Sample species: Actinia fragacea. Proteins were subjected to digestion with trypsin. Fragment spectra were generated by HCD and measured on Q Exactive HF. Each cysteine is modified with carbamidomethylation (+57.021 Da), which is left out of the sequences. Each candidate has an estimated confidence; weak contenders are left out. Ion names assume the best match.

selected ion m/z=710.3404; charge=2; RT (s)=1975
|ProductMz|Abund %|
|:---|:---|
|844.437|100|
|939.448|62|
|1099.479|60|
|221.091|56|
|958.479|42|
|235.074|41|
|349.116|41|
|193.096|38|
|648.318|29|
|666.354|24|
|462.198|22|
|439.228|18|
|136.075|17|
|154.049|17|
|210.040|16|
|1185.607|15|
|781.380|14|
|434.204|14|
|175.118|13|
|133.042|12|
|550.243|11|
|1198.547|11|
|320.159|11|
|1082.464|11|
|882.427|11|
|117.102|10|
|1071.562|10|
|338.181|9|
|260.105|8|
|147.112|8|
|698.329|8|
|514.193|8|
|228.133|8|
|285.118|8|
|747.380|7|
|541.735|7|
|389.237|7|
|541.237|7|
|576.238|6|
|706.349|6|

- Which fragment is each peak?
  147.112 y(1) | 228.133 internal NL | 235.074 b(2) | 285.118 b(3)-CH4SO | 349.116 b(3) | 389.237 y(3) | 434.204 a(4) | 439.228 internal NLNP | 462.198 b(4) | 576.238 b(5) | 648.318 y(6) | 747.380 y(7) | 844.437 y(8) | 958.479 y(9) | 1071.562 y(10) | 1185.607 y(11)

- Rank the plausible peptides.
  SM[+15.9949]NLNPVGSDLEK - 0.99

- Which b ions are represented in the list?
  b2, b3, b4 and b5.

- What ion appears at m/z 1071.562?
  The peak at m/z 1071.562 comes from y(10), that is, the last 10 residues (LNPVGSDLEK), charge 1+.

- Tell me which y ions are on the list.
  y1, y3, y6, y7, y8, y9, y10 and y11.